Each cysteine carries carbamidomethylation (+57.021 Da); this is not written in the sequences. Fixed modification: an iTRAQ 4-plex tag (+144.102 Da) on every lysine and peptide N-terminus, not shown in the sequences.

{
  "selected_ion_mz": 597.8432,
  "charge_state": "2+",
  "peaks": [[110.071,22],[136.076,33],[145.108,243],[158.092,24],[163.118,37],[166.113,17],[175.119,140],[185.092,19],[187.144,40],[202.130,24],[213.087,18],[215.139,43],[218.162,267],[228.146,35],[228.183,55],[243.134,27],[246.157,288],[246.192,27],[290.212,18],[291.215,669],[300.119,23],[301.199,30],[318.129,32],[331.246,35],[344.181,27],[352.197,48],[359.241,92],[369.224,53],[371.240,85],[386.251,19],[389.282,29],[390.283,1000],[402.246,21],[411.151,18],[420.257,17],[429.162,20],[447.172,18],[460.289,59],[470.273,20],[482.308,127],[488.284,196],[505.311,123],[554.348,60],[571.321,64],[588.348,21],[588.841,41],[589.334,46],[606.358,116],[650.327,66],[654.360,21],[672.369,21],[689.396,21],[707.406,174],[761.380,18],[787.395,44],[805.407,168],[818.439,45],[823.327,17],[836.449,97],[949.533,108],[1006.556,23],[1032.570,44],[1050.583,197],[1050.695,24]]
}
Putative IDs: {"TLETTDVK": "almost certain, 99%"}
Modifications: only the fixed ones
Elemental formula: C46[13C]6H91N11[15N]2O18
Precursor mass error: -2.4 ppm
Explained intensity: 74%
Bond coverage: 7 of 7
Organism: Mus musculus
Observed mass: 1193.672 Da
Interpreted peaks: y1 291.215; y2 390.283; y3 505.311; y4 606.358; y5 707.406; y6 836.449; y7 949.533; b1 246.157; b2 359.241; b3 488.284; b4 589.334; b6 805.407; y4-H2O 588.348; y5-H2O 689.396; y6-H2O 818.439; b3-H2O 470.273; b4-H2O 571.321; b5-H2O 672.369; b6-H2O 787.395; a1 218.162; a2 331.246; a3 460.289; precursor-H2O 2+ 588.841; int. LE-CO 215.139; int. LE 243.134; int. TTD-H2O 300.119; int. TTD 318.129; int. LET 344.181; int. ETTD 447.172; intact tag 145.108

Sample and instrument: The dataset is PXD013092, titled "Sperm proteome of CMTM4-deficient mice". The material is from Mus musculus. Sample conditions: material: sperm; itraq mix: Cmtm4 knockout and wild type. Proteins were proteolysed with trypsin. MS used: Q Exactive.